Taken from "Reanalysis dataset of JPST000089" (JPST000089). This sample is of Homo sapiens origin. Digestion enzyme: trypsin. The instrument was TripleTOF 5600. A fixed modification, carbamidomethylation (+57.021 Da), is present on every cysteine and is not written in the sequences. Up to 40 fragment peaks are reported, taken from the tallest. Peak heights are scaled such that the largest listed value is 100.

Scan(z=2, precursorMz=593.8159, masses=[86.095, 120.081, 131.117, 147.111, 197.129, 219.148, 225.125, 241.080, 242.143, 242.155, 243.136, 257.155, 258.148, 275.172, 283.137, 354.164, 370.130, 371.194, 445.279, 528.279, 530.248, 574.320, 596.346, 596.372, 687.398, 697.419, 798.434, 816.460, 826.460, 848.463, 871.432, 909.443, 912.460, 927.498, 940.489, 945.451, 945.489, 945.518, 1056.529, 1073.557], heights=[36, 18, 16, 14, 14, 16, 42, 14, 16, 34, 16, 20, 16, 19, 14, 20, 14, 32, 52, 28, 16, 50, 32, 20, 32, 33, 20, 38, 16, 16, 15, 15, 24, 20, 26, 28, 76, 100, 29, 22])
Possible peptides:
* LQEELEGIQK	0.99
PTMs: none
Elemental formula: C51H87N13O19
Explained intensity: 52%
Cleavages seen: 8 of 9
Taxon: Homo sapiens
Measured neutral mass: 1185.617 Da
Fragment matches: 945.489 (y8), 445.279 (y4), 574.320 (y5), 225.125 (b2-NH3), 816.460 (y7), 86.095 (imm(L/I)), 371.194 (b3), 687.398 (y6), 1056.529 (y9-NH3), 528.279 (y9-H2O++), 912.460 (b8), 1073.557 (y9), 354.164 (b3-NH3), 798.434 (y7-H2O), 275.172 (y2), 258.148 (y2-NH3), 243.136 (int EL), 147.111 (y1)